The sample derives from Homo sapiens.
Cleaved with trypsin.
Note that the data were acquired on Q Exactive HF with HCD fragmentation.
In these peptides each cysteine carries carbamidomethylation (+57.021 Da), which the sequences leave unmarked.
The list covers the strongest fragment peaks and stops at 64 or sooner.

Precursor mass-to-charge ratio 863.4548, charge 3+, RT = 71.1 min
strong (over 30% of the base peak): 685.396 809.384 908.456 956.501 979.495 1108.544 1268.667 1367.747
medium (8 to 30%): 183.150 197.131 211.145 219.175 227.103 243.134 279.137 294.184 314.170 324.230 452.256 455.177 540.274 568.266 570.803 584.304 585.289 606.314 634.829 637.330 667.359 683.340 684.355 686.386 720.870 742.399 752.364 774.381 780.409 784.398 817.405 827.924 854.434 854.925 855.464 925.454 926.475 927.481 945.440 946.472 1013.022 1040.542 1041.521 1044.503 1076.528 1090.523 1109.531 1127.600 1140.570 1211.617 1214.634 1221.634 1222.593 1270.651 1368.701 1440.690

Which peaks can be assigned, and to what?
183.150 -> a(2), 211.145 -> b(2), 243.134 -> internal IE, 294.184 -> y(2), 324.230 -> b(3), 452.256 -> y(4), 637.330 -> y(6), 685.396 -> b(6), 752.364 -> y(7), 809.384 -> y(8), 908.456 -> y(9), 979.495 -> y(10), 1041.521 -> b(10), 1090.523 -> y(11)-H2O, 1108.544 -> y(11), 1211.617 -> b(12), 1221.634 -> y(12), 1268.667 -> b(13), 1367.747 -> b(14)

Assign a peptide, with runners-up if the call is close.
PLLPYTPGSDVAGVIEAVGDNASAFK
Match probability: 0.99
Competing matches: none close

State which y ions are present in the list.
y2, y4, y6, y7, y8, y9, y10, y11 and y12.

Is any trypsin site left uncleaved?
None.

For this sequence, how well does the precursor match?
The m/z should be 863.4463 in theory, so the error is +9.9 ppm.

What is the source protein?
Quinone oxidoreductase (CRYZ, Q08257), residues 63 to 88.